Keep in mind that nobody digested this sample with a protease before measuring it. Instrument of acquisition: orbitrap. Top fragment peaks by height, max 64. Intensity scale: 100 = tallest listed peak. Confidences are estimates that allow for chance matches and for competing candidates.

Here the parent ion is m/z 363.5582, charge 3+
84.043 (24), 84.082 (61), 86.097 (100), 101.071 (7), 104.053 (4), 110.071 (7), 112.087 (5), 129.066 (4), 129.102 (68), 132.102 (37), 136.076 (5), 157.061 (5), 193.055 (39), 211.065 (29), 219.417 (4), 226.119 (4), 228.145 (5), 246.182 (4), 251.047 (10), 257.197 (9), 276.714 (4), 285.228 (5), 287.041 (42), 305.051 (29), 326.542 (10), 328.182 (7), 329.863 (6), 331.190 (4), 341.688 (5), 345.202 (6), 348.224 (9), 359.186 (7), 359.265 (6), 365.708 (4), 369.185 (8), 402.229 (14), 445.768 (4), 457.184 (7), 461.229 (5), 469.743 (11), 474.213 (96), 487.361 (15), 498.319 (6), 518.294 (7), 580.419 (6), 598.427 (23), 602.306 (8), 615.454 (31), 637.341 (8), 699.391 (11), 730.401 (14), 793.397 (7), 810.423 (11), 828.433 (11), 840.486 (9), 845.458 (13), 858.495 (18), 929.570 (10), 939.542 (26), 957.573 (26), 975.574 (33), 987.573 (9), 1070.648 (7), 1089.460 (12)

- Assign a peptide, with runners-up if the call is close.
  RAMDKKKVL
Certainty: 99%

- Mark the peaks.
  84.08 imm(K-NH3)
86.10 imm(L/I)
104.05 imm(M)
112.09 imm(R-NH3)
132.10 y1
228.15 b2
257.20 int(KK)
331.19 a3
359.19 b3
359.27 y3
365.71 b6(2+)
457.18 b4-NH3
474.21 b4
487.36 y4
598.43 y5-NH3
602.31 b5
615.45 y5
730.40 b6
840.49 b7-H2O
858.50 b7
929.57 a8
957.57 b8

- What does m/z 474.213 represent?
  m/z 474.213: b4, the first 4 residues (RAMD), charge 1+.

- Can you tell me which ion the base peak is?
  Identity of m/z 86.097: imm(L/I) - the immonium ion of leucine or isoleucine.

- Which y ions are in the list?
  y1, y3, y4 and y5.